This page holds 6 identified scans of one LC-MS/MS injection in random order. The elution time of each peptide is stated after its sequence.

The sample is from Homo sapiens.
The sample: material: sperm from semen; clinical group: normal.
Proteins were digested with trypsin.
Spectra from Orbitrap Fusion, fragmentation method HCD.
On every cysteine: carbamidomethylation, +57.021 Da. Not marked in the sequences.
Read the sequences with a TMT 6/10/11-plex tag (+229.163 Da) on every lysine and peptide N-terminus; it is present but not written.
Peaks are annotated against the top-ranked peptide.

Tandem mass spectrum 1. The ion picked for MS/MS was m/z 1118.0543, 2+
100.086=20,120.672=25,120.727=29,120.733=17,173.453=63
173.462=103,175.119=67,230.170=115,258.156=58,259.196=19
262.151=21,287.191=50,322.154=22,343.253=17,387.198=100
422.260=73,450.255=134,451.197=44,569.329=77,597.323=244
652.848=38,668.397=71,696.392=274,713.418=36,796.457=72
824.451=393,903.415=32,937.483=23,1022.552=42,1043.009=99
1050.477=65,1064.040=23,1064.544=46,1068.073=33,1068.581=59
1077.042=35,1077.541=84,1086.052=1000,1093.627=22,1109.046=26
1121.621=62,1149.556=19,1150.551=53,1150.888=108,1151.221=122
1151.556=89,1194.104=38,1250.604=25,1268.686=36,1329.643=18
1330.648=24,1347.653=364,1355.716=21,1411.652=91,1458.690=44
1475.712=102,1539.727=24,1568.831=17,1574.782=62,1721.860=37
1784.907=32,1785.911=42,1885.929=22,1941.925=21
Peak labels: parent-CH4SO++ = 1086.052, b5 = 824.451, y12-CH4SO = 1347.653, b4 = 696.392, b3 = 597.323, b2 = 450.255, intact tag = 230.170, y13-CH4SO = 1475.712, y3-CH4SO = 387.198, y12 = 1411.652, a3 = 569.329, a2 = 422.260, a5 = 796.457, a4 = 668.397, y1 = 175.119, y14-CH4SO = 1574.782, b8 = 1121.621, y2-CH4SO = 258.156, b1 = 287.191, y3 = 451.197, b7 = 1022.552, b14 M+1 = 1785.911, y15-CH4SO = 1721.860, b9 = 1268.686, y8-CH4SO = 903.415, b14 = 1784.907, parent-H2O++ = 1109.046, y11-CH4SO = 1250.604, a8 = 1093.627, y2 = 322.154, b10 = 1355.716, y10-CH4SO = 1149.556, a1 = 259.196, b12 = 1568.831
Putative IDs:
1. GYFVQPTVFSNVTDEM(+15.99)R: confident, 99%
Elution time: 29.5 minutes

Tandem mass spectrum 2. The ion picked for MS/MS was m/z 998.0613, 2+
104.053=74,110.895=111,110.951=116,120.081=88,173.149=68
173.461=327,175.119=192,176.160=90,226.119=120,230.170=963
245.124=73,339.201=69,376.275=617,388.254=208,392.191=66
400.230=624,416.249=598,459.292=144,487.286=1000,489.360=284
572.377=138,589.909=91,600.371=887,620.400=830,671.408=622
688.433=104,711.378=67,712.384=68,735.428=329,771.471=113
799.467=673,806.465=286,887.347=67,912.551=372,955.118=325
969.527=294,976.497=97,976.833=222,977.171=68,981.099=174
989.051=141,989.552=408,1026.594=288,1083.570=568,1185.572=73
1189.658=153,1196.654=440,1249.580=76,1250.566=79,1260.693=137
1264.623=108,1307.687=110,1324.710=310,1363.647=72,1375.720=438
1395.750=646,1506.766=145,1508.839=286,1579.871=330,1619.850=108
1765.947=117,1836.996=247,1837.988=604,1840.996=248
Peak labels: b2 = 487.286, intact tag = 230.170, b3 = 600.371, y3 = 620.400, b5 = 799.467, y10 = 1395.750, b4 = 671.408, y1 = 376.275, b1 = 416.249, y7 = 1083.570, y8 = 1196.654, b10 = 1375.720, parent-NH3++ = 989.552, b6 = 912.551, y12 = 1579.871, y4 = 735.428, y9 = 1324.710, y6 = 969.527, b7 = 1026.594, y11 = 1508.839, y5 = 806.465, y2 = 489.360, a1 = 388.254, b8 = 1189.658, b11 = 1506.766, a2 = 459.292, parent-H2O++ = 989.051, a3 = 572.377, b9 = 1260.693, a5 = 771.471, y9-NH3 = 1307.687, b12 = 1619.850, immonium M = 104.053
Putative IDs:
1. WAIAQLNYADMLK: confident, 99%
Elution time: 34.5 minutes

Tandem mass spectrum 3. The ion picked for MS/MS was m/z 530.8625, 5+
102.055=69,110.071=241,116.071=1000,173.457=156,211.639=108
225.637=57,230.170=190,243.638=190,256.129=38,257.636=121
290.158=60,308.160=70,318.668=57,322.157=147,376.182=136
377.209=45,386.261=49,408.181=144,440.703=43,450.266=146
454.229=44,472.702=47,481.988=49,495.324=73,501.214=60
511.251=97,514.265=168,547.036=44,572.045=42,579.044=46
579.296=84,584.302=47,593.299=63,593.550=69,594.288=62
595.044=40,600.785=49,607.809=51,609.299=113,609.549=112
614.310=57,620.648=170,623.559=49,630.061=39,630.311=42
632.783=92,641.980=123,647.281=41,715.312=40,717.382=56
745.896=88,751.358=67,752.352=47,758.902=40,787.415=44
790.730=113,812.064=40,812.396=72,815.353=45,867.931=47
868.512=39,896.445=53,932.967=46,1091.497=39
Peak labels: y1 = 116.071, immonium H = 110.071, intact tag = 230.170, b2 = 514.265, b3++ = 322.157, b2-CH4SO = 450.266, b5++ = 408.181, b13+++ = 641.980, b2++ = 257.636, internal PGLGEG = 511.251, b19+++ M+1 = 812.396, immonium E = 102.055, b5-CH4SO = 751.358, b7++ = 501.214, b6++ = 472.702, b1 = 377.209, b5 = 815.353, internal PGLGE = 454.229, y7 = 630.311, b11++ = 715.312, b19+++ = 812.064, b9-CH4SO = 1091.497, y3-H2O = 256.129
Putative IDs:
1. M(+15.99)HEGDEGPGHHHKPGLGEGTP: confident, 99%
Elution time: 10.6 minutes

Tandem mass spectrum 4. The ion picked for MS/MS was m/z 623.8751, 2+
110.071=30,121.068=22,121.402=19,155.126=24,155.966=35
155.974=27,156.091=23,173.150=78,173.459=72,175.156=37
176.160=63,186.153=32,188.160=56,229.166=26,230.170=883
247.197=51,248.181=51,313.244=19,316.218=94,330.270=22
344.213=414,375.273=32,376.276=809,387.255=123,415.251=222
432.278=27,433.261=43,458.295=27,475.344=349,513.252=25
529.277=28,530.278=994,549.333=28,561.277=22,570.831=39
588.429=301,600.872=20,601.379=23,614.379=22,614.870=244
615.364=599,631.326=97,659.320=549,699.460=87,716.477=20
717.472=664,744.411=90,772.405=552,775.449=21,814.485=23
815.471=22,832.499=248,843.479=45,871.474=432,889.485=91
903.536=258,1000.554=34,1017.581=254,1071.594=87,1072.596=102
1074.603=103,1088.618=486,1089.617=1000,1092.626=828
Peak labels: b3 = 530.278, intact tag = 230.170, y1 = 376.276, y4 = 717.472, parent-NH3++ = 615.364, b5 = 772.405, b4 = 659.320, b6 = 871.474, b1 = 344.213, y2 = 475.344, y3 = 588.429, y6 = 903.536, y5 = 832.499, parent-H2O++ = 614.870, b2 = 415.251, a2 = 387.255, a4 = 631.326, a1 = 316.218, a5 = 744.411, y4-H2O = 699.460, a6 = 843.479, b3-NH3 = 513.252, y5-H2O = 814.485, y5-NH3 = 815.471
Putative IDs:
1. NADELVK: confident, 99%
Elution time: 18.7 minutes

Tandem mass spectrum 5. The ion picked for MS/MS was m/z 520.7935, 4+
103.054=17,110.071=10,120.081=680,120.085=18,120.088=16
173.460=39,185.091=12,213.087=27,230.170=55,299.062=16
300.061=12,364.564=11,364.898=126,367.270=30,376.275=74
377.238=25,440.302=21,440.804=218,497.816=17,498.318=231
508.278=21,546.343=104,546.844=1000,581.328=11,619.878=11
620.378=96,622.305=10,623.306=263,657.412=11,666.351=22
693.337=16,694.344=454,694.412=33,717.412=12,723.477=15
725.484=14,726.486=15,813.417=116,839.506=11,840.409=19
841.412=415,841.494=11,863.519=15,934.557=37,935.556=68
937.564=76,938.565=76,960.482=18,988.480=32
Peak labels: y5++ = 546.844, immonium F = 120.081, b4 = 694.344, b5 = 841.412, b3 = 623.306, y4++ = 498.318, y3++ = 440.804, y5+++ = 364.898, a5 = 813.417, y6++ = 620.378, y1 = 376.275, intact tag = 230.170, b6 = 988.480, y2++ = 367.270, internal PD = 213.087, b1 = 377.238, a4 = 666.351, b2 = 508.278, a6 = 960.482, internal PDFK = 717.412, internal PD-CO = 185.091
Putative IDs:
1. FMDAFFPDFKK: confident, 99%
Elution time: 34.0 minutes

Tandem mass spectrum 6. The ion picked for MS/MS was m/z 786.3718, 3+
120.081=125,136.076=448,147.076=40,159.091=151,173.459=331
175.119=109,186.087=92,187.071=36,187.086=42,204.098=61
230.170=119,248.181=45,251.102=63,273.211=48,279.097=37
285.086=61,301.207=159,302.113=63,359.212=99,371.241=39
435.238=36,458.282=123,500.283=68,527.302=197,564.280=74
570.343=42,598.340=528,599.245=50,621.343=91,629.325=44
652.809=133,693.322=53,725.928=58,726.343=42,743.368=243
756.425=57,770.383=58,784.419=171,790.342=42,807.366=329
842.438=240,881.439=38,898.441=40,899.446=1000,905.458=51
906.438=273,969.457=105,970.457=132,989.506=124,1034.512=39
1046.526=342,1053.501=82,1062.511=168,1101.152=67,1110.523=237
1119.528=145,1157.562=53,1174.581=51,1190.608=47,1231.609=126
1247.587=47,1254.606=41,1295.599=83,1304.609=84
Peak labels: b6 = 899.446, b4 = 598.340, immonium Y = 136.076, y9-CH4SO = 1046.526, y6 = 807.366, y7 = 906.438, y6-CH4SO = 743.368, y7-CH4SO = 842.438, y9 = 1110.523, b3 = 527.302, b5 = 784.419, b7 = 1062.511, b1 = 301.207, immonium W = 159.091, b8 = 1119.528, y11-CH4SO = 1231.609, immonium F = 120.081, y8-CH4SO = 989.506, intact tag = 230.170, y1 = 175.119, internal GQ = 186.087, b10 = 1304.609, y11 = 1295.599, y8 = 1053.501, y4 = 564.280, y4-CH4SO = 500.283, internal DY-CO = 251.102, internal WD = 302.113, a5 = 756.425, y5 = 693.322, y10-CH4SO = 1174.581, internal PEAWD = 599.245, a1 = 273.211, b9 = 1247.587, y5-CH4SO = 629.325, a4 = 570.343, y6-NH3 = 790.342, a7 = 1034.512, y3-CH4SO = 371.241, b6-H2O = 881.439, internal DY = 279.097, y3 = 435.238
Putative IDs:
1. APEAWDYGQGFVNEEM(+15.99)IR: confident, 99%
Elution time: 29.1 minutes